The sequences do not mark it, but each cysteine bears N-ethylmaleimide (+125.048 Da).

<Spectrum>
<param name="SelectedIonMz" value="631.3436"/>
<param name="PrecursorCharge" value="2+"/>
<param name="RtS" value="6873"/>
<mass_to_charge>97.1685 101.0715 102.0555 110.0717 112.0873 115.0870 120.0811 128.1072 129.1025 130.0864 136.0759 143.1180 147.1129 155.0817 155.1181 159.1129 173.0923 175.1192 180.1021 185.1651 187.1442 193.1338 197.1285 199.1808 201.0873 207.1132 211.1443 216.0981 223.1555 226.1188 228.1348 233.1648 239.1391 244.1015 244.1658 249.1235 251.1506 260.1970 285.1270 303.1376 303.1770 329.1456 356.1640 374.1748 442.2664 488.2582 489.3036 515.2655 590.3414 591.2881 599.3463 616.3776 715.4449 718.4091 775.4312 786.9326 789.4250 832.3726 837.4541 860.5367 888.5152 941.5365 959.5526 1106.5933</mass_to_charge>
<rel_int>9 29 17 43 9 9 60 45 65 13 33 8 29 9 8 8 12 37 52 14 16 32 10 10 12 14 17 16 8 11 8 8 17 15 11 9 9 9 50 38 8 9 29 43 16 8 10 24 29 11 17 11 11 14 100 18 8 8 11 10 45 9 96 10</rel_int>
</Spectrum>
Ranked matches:
1. [+42.0106]-LM[+15.9949]AIGTQTGALK, probability 0.80
2. another sequence or form, probability 0.20
Measured neutral mass: 1260.673 Da
Fragment matches: immonium Q 101.07, a(1) 128.11, y(1)-H2O 129.10, y(1)-NH3 130.09, y(1) 147.11, b(2)-CH4SO 239.14, y(2) 260.20, b(2)-H2O 285.13, b(2) 303.14, b(3)-H2O 356.16, b(3) 374.17, y(5) 489.30, y(6)-H2O 599.35, y(7) 718.41, y(8) 775.43, y(9) 888.52, y(10)-H2O 941.54, y(10) 959.55, y(11) 1106.59

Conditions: Origin (species): Drosophila melanogaster. Peptides were produced with trypsin as the protease. Acquisition: HCD on Q Exactive Plus.